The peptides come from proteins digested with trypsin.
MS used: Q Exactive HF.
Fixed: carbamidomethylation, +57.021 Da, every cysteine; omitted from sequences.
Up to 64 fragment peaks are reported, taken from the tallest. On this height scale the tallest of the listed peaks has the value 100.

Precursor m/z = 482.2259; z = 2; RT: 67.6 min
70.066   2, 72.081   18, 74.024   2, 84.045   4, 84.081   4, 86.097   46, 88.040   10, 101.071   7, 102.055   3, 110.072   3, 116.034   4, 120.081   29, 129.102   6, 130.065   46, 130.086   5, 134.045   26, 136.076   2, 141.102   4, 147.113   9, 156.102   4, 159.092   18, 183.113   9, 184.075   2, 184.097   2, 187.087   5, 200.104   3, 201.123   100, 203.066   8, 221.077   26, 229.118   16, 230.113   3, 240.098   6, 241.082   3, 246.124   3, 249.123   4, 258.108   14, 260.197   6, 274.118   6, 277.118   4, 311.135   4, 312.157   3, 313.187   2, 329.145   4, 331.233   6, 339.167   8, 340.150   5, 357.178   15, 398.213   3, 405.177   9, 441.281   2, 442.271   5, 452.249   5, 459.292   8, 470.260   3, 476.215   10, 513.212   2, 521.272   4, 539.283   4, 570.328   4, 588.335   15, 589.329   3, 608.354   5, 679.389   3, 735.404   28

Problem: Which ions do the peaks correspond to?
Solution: 134.045 [y1], 221.077 [y2], 258.108 [b2], 357.178 [b3], 470.260 [b4], 116.034 [y1-H2O], 203.066 [y2-H2O], 240.098 [b2-H2O], 241.082 [b2-NH3], 339.167 [b3-H2O], 340.150 [b3-NH3], 452.249 [b4-H2O], 539.283 [b5-H2O], 101.071 [a1], 230.113 [a2], 72.081 [immonium V], 84.045 [immonium E-H2O], 86.097 [immonium L/I], 88.040 [immonium D], 102.055 [immonium E], 159.092 [immonium W]

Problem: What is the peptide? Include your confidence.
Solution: QEVISWSD
ID confidence: 99%
Likely also present: DLFEQALK/2 at m/z 482.26, with 147.113 [y1], 229.118 [b2], 260.197 [y2], 331.233 [y3], 459.292 [y4], 588.335 [y5], 735.404 [y6]